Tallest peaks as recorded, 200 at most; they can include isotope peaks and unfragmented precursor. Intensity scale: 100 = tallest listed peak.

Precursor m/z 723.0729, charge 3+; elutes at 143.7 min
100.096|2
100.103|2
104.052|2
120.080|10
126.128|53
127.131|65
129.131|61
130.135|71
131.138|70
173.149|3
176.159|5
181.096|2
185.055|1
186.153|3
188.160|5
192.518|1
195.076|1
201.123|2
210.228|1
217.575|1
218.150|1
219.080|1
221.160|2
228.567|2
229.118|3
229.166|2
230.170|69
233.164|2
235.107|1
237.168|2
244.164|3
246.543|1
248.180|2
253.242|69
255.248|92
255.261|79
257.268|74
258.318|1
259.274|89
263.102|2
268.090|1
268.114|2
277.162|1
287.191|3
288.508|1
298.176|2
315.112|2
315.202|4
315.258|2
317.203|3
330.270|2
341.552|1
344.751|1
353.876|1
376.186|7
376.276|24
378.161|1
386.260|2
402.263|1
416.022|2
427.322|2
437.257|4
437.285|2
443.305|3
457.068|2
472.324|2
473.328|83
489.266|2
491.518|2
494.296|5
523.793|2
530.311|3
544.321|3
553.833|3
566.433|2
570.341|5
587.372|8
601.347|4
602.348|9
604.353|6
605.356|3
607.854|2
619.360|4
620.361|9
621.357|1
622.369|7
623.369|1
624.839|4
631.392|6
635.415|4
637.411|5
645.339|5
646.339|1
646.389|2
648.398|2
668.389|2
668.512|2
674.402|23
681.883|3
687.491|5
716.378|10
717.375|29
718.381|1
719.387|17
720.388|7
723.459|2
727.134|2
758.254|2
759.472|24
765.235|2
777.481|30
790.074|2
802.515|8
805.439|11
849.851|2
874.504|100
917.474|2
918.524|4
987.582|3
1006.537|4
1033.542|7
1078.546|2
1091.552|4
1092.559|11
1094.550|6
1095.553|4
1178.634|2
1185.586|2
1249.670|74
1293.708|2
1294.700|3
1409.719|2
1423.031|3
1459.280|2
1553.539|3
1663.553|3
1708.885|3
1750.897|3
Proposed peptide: (tmt)-GK(tmt)DN(deam)LFDLMSNPK(tmt)
ID confidence: 0.99
Lower-ranked matches: n/a
Mods: a TMT 6/10/11-plex tag on the N-terminus, a TMT 6/10/11-plex tag on K2, deamidation on N4 and a TMT 6/10/11-plex tag on K13 | Theoretical neutral mass: 2166.1963 Da | Bonds covered: 11 of 12 | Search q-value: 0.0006 | Source protein: Vitellogenin (MGAL_10B083961, A0A8B6F3S5) | Order taken from the database: K2-D3
Fragment ions:
m/z 376.276: y1
m/z 473.328: y2
m/z 237.168: y2^2
m/z 587.372: y3
m/z 674.402: y4
m/z 805.439: y5
m/z 918.524: y6
m/z 1033.542: y7
m/z 1293.708: y9
m/z 287.191: b1
m/z 759.472: b3
m/z 874.504: b4
m/z 987.582: b5
m/z 494.296: b5^2
m/z 1249.670: b7
m/z 681.883: b8^2
m/z 570.341: y3-NH3
m/z 376.186: N(deam)LF internal
m/z 489.266: LFDL internal
m/z 104.052: Imm-M
m/z 120.080: Imm-F
m/z 230.170: whole tag
m/z 126.128: reporter ion
m/z 127.131: reporter ion
m/z 129.131: reporter ion
m/z 130.135: reporter ion
m/z 131.138: reporter ion

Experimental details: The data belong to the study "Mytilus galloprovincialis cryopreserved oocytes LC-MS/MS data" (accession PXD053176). Organism of origin: Mytilus galloprovincialis. Protein extraction, acetone precipitation, TCEP reduction, iodoacetamide alkylation, trypsin digestion, TMT10plex labelling, multiplexing and pre-fractionation into 8 fractions; LC-ESI-MS/MS on an LTQ Orbitrap Elite. The sample: material: oocytes; multiplexed conditions: seawater control, DMSO 1.5 M, ethylene glycol 1.5 M, each cryoprotectant with flash freezing or monitored slow freezing; fraction: 5. The proteins underwent trypsin digestion. Measurements were performed with LTQ Orbitrap Elite as the instrument.